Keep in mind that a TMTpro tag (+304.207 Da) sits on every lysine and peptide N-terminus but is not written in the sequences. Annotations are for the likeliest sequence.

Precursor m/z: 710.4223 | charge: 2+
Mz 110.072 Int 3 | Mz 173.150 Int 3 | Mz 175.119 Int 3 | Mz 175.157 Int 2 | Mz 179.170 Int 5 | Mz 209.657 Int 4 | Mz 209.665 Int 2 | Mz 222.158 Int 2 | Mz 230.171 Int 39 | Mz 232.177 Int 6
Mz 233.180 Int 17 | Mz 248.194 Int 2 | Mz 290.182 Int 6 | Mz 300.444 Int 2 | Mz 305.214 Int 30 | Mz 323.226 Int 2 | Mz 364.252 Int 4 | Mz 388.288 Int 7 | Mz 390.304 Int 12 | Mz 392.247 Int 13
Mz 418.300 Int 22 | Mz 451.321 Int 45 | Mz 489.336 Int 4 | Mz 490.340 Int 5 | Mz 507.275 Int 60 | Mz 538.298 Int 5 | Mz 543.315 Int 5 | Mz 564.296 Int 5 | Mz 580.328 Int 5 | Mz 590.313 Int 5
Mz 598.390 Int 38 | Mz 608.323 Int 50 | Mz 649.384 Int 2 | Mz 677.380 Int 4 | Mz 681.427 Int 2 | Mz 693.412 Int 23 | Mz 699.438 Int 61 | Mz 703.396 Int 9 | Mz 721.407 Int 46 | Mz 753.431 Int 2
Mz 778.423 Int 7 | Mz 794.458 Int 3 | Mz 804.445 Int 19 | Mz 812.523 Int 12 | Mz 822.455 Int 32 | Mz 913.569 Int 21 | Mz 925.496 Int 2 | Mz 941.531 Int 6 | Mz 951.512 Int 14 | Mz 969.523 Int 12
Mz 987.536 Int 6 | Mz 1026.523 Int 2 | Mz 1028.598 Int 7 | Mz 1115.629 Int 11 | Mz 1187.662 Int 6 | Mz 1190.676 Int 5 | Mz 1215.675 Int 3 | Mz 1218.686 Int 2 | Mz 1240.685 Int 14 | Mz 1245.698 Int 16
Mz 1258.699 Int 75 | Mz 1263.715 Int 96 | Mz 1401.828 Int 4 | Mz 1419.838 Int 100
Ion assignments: y1 = 451.321, y2 = 598.390, y3 = 699.438, y4 = 812.523, y5 = 913.569, y6 = 1028.598, b1 = 392.247, b2 = 507.275, b3 = 608.323, b4 = 721.407, b5 = 822.455, b6 = 969.523, y3-H2O = 681.427, b3-H2O = 590.313, b4-H2O = 703.396, b5-H2O = 804.445, b6-H2O = 951.512, a1 = 364.252, a3 = 580.328, a4 = 693.412, a5 = 794.458, a6 = 941.531, p = 1419.838, intact tag = 305.214
Proposed sequence: SDTITFK
Assignment confidence: 99%
Competing matches: none
Modifications: only the fixed ones
Calculated monoisotopic mass: 1418.8266 Da
Error: +2.4 ppm
Order not shown by the fragments: none

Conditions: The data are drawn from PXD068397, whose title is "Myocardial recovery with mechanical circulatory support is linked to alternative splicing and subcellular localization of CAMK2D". Sample species: Homo sapiens. Proteins were subjected to digestion with trypsin. The instrument in this experiment was Q Exactive HF-X. Fragment peaks have been charge-reduced to 1+ wherever their charge could be determined.